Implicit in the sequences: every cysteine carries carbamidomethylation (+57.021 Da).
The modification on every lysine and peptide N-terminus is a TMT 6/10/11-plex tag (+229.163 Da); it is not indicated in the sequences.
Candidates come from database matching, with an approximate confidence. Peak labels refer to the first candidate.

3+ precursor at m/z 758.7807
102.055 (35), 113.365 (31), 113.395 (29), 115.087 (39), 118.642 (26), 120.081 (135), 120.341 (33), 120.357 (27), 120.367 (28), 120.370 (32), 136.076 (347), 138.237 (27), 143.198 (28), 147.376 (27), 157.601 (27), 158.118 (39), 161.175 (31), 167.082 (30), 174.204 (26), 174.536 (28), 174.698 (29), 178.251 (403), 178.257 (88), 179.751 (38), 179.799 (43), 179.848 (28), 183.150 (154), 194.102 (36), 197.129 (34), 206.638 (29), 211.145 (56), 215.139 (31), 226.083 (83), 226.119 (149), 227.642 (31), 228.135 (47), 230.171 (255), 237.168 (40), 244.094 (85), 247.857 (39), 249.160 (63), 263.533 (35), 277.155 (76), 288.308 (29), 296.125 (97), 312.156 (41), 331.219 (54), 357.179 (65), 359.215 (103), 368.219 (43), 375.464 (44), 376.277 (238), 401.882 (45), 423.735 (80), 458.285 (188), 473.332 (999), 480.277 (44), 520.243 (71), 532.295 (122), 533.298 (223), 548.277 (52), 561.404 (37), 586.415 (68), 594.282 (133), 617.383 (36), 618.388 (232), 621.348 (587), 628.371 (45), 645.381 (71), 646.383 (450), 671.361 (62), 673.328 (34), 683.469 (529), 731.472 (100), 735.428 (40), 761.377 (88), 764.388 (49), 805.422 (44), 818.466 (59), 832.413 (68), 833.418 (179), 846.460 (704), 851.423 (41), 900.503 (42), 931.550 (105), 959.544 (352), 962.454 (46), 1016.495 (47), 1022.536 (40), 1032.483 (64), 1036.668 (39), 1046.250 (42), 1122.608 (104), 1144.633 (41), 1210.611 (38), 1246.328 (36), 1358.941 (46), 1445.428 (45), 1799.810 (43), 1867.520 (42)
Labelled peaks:
102.055: immonium E
136.076: immonium Y
183.150: internal IP-CO
211.145: internal IP
226.083: internal NE-H2O
226.119: internal PQ
228.135: internal LN
230.171: intact tag
237.168: y2^2
244.094: internal NE
249.160: internal IY-CO
277.155: internal IY
331.219: a1
357.179: internal LNE
359.215: b1
376.277: y1
458.285: b2
473.332: y2
520.243: internal YLNE
586.415: y3
621.348: b3
683.469: y4
818.466: a5
846.460: b5
931.550: a6
959.544: b6
1122.608: b7
Candidate peptides:
- EVYPQIYLNEIPLPK | secure
Error: +5.5 ppm
Intensity explained: 55%
From protein: Beta-lactamase domain protein (Dhaf_1031, B8FZL7)
Protein positions: 4-18
Order not shown by the fragments: P4-Q5, L8-I11

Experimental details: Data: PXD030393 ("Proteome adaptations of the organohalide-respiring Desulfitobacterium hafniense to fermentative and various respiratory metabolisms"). Sampled organism(s): Desulfitobacterium hafniense DCB-2. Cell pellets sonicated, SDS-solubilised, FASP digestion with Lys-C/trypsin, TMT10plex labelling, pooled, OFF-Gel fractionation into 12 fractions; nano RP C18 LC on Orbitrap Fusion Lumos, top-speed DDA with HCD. Sample details: strain: DCB-2; material: cells; extract: OFF-Gel peptide fraction; fraction: 02. For digestion, trypsin was used. For these measurements the instrument was Orbitrap Fusion Lumos and fragmentation was done by HCD.